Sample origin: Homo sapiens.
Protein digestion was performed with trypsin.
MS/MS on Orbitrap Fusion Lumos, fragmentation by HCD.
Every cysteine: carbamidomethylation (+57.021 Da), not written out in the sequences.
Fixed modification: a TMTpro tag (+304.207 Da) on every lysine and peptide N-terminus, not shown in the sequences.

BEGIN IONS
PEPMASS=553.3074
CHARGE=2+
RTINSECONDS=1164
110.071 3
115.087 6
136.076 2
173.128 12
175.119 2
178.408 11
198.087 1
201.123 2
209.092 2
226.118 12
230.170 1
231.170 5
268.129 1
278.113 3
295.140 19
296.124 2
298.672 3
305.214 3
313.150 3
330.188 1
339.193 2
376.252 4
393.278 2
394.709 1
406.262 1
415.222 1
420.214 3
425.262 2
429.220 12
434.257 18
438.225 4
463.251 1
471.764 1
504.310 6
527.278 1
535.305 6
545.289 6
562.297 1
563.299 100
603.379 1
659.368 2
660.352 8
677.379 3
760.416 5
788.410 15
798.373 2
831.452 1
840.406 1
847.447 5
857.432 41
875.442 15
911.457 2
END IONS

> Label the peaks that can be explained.
563.299 -> b2+ | 857.432 -> b5-H2O+ | 295.140 -> int. PQS-H2O | 434.257 -> b1+ | 875.442 -> b5+ | 788.410 -> b4+ | 173.128 -> int. SI-CO | 226.118 -> int. PQ | 660.352 -> b3+ | 535.305 -> a2+ | 545.289 -> b2-H2O+ | 847.447 -> a5+ | 231.170 -> y2+ | 760.416 -> a4+ | 305.214 -> whole tag | 313.150 -> int. PQS | 201.123 -> int. SI | 406.262 -> a1+

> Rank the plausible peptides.
EEPQSIV
Estimated probability: 0.98
Lower-ranked matches: n/a
Looks chimeric with: AQVQLDSDHLEEDIHR (4+, m/z 553.03): 175.119 -> y1+ | 425.262 -> y3+ | 504.310 -> b2+ | 603.379 -> b3+ | 798.373 -> y6+ | 911.457 -> y7+